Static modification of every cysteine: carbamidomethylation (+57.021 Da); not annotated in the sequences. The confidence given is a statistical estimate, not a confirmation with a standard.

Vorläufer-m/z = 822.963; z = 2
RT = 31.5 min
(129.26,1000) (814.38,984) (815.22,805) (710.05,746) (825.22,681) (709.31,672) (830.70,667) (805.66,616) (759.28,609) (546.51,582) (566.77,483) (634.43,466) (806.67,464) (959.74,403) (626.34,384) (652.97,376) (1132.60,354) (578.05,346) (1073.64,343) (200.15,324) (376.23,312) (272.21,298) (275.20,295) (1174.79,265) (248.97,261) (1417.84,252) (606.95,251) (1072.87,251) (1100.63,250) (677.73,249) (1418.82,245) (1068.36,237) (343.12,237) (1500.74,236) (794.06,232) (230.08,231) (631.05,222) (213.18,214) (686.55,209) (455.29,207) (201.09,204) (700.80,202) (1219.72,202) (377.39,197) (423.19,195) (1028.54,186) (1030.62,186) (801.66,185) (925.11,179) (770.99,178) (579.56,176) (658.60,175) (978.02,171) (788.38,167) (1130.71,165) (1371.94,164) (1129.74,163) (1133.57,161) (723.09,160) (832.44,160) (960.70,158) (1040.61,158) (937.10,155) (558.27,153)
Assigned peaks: [(129.26, "y1-H2O"), (200.15, "a2"), (275.20, "y2"), (343.12, "b3"), (376.23, "y3"), (455.29, "b4-NH3"), (546.51, "y5"), (686.55, "b6"), (709.31, "y14++"), (759.28, "y15++"), (814.38, "precursor-H2O++"), (830.70, "y9"), (959.74, "y10"), (960.70, "y10 isotope"), (1072.87, "y11"), (1417.84, "y14"), (1418.82, "y14 isotope")]
Best candidate: KVDETLEGGAVGLTKK, probability 0.99
Chemical formula: C71H125N19O25; Calculated monoisotopic mass: 1643.9094 Da; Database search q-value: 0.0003; Measured neutral mass: 1643.911 Da; Order not fixed by the main ion series: E4-T5, G8-V11, G12-L13

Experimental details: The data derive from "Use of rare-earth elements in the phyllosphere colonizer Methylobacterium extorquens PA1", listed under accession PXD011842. Organism of origin: Methylorubrum extorquens PA1. The sample: strain: PA1; material: bacterial cells. Digestion enzyme: trypsin. Setup: Orbitrap Fusion, HCD. Fragment m/z values are accurate only to about 0.5.